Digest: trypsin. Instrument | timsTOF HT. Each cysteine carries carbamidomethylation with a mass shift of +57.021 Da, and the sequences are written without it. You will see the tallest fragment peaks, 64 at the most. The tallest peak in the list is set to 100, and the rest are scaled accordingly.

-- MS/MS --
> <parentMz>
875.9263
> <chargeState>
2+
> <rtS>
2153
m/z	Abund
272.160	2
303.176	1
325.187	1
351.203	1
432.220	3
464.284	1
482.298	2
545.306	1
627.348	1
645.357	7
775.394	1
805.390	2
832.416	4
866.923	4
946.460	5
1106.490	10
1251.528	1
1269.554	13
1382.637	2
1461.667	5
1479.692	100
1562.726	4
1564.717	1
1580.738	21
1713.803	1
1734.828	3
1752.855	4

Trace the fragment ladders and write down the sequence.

With m/z 875.9263 and charge 2+, the precursor has a neutral mass of 1749.838 Da.

y ions read from the C-terminal end; the starting point is water plus a proton (19.018):
y2 303.176: +284.158 = a gap, perhaps Q + R
y3 432.220: +129.044 = E
y4 545.306: +113.086 = L/I
y6 775.394: +230.088 = a gap, perhaps E + T
y7 832.416: +57.022 = G
y8 946.460: +114.044 = N
y9 1106.490: +160.030 = C(+57.02)
y10 1269.554: +163.064 = Y
y11 1382.637: +113.083 = L/I
y12 1479.692: +97.055 = P
y13 1580.738: +101.046 = T
How far from the last y ion to MH+? 170.11 = a gap, perhaps A + V, or G + L/I

Starting from a proton (1.007), the b series reads from the N-terminus:
b? 272.160: +271.153 = an unresolved gap
b? 482.298: +210.138 = a gap, perhaps L/I + P
b? 645.357: +163.059 = Y
b? 805.390: +160.033 = C(+57.02)

Combined: {170.11}TPLYCNG{230.088}LE{284.158}. These steps give only the mass of each gap. L = Leu or Ile.

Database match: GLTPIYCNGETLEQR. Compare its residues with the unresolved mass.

170.11 = GL (calculated 170.106)
230.088 = ET (calculated 230.090)
284.158 = QR (calculated 284.160)
Peptide mass: 1749.836 Da (calculated).

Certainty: 0.99
Peak annotations: b3 272.160 | y2 303.176 | b4-H2O 351.203 | y3 432.220 | b5-H2O 464.284 | b5 482.298 | y4 545.306 | b6-H2O 627.348 | b6 645.357 | y6 775.394 | b7 805.390 | y7 832.416 | prec-H2O 2+ 866.923 | y8 946.460 | y9 1106.490 | y10 1269.554 | y11 1382.637 | y12-H2O 1461.667 | y12 1479.692 | y13-H2O 1562.726 | y13 1580.738